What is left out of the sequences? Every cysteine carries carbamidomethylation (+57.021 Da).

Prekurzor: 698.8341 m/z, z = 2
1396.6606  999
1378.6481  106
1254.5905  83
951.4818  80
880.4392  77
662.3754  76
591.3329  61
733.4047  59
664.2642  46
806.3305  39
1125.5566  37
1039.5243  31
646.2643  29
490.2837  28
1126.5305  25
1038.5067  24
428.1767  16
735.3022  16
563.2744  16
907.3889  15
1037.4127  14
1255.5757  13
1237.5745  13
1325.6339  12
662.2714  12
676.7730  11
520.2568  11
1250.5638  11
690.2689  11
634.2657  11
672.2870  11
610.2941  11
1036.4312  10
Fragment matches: parent+ (1396.6606); y11+ (1254.5905); y8+ (951.4818); y7+ (880.4392); y5+ (662.3754); y4+ (591.3329); y6+ (733.4047); b7+ (664.2642); b9+ (806.3305); y10+ (1125.5566); y3+ (490.2837); y9+ (1038.5067); b5-H2O+ (428.1767); b8+ (735.3022); y10++ (563.2744); b10+ (907.3889); y11-NH3+ (1237.5745); y12+ (1325.6339); b12+ (1250.5638); b11+ (1036.4312)
Top hit: AAESSAM(+15.99)AATEK(+86.04)K
Confidence: fairly confident, 90%
Mods: oxidation on M7 and hydroxyisobutyrylation on K12 | Calculated monoisotopic mass: 1395.6552 Da | Matched intensity: 85% | Bonds covered: 12 of 12 | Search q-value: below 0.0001 | Protein: NADH dehydrogenase [ubiquinone] 1 alpha subcomplex subunit 7 (Ndufa7, Q9Z1P6) | Location: 81-93 | Protein's organism: Mus musculus | Neutral mass: 1395.654 Da

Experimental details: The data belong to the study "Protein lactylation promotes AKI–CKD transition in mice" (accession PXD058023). Species of origin: Mus musculus. Sample conditions: material: kidney. Proteins were cut into peptides with trypsin. Instrument = timsTOF Pro. Where isotope peaks gave a fragment's charge, it was converted to its singly charged m/z.